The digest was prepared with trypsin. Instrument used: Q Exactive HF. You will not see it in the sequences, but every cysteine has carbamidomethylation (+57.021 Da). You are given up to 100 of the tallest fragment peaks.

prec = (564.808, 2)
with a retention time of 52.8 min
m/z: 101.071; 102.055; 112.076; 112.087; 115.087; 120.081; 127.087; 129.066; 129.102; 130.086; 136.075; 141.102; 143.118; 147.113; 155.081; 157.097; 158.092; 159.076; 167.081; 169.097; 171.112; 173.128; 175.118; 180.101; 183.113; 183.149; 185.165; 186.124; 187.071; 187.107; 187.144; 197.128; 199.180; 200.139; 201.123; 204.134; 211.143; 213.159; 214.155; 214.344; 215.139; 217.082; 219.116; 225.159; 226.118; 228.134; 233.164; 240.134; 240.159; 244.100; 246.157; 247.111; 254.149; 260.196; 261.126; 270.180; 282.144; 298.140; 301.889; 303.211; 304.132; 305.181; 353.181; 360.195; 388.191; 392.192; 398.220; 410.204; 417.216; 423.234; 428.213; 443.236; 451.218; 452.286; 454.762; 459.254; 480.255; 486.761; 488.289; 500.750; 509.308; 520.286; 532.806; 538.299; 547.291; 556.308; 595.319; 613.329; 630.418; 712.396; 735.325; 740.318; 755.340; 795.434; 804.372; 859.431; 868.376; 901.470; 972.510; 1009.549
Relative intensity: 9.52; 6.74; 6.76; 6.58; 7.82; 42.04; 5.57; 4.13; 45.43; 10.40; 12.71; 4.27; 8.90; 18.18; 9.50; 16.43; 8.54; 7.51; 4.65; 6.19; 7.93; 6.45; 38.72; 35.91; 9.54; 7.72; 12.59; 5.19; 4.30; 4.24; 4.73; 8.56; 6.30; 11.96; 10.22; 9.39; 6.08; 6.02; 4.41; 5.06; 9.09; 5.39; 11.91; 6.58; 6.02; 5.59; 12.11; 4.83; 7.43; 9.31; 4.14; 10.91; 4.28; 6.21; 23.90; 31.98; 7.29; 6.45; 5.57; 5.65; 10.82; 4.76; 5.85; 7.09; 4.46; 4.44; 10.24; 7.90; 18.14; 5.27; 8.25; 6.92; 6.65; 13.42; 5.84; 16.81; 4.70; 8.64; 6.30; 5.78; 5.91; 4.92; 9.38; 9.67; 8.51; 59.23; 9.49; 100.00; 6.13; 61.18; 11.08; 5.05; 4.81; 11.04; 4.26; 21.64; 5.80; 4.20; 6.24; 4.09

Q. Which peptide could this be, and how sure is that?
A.
1. GVLM[+15.9949]VGPPGTGK: 99%

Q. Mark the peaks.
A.
- 613.329: y7
- 712.396: y8
- 556.308: y6
- 129.102: a2
- 270.180: b3
- 859.431: y9
- 147.113: y1
- 417.216: b4
- 459.254: y5
- 157.097: b2
- 452.286: b5-CH4SO
- 795.434: y9-CH4SO
- 304.132: int. M[+15.9949]VG
- 130.086: y1-NH3
- 538.299: y6-H2O
- 595.319: y7-H2O
- 204.134: y2
- 532.806: prec-CH4SO^2
- 486.761: y10^2
- 410.204: int. PPGTG
- 360.195: int. VLM[+15.9949]
- 972.510: y10
- 509.308: b6-CH4SO
- 353.181: int. PPGT
- 454.762: y10-CH4SO^2
- 186.124: y2-H2O
- 305.181: y3
- 254.149: int. VGP
- 187.107: y2-NH3

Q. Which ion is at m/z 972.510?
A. At m/z 972.510 the ion is y10, which denotes the last 10 residues (LMVGPPGTGK), charge 1+.

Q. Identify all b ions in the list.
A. b2, b3 and b4.

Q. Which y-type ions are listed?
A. y1, y2, y3, y5, y6, y7, y8, y9 and y10.

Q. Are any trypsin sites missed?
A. No, none.